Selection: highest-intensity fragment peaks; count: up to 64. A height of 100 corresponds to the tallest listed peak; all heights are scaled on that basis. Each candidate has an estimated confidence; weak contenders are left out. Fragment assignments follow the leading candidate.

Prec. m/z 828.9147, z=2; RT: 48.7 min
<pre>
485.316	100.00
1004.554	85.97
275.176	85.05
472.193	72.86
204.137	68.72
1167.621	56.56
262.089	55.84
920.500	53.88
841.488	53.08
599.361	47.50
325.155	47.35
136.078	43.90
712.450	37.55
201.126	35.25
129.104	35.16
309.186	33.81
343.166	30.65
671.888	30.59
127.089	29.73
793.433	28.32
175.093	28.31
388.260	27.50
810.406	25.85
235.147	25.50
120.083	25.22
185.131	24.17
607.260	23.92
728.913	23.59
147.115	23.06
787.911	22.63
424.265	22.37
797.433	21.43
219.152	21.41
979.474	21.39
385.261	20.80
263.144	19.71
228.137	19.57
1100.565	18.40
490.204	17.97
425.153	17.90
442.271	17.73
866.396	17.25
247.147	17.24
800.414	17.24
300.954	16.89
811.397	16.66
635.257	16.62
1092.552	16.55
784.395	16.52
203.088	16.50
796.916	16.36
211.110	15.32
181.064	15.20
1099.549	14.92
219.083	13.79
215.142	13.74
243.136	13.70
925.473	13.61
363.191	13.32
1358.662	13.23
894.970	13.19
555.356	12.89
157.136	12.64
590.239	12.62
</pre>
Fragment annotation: 129.104 y1-H2O; 136.078 imm. Y; 147.115 y1; 157.136 internal-IA-CO; 185.131 internal-IA; 201.126 a2; 204.137 y2; 211.110 b2-H2O; 215.142 internal-EL-CO; 228.137 internal-LN; 243.136 internal-EL; 262.089 internal-NM[+15.9949]; 275.176 y3; 325.155 b3-H2O; 343.166 b3; 388.260 y4; 425.153 internal-NM[+15.9949]Y; 472.193 b4-H2O; 485.316 y5; 490.204 b4; 599.361 y6; 635.257 b5-H2O; 712.450 y7; 796.916 p-CH4SO²⁺; 841.488 y8; 1004.554 y9; 1167.621 y10
Suggested sequence: EVNM[+15.9949]YYELNPIAGK, 99%
PTMs: oxidation on M4
Calculated monoisotopic mass: 1655.7865 Da
Mass error: +17.1 ppm
Explained intensity: 58%
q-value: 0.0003
Stretches of unproven order: E1-N3

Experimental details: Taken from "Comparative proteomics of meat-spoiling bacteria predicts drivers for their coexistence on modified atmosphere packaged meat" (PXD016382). Sample conditions: material: bacterial cells; medium: meat simulation medium; time: exponential growth phase. Protease: trypsin. Instrument: Q Exactive HF-X (fragmentation by HCD).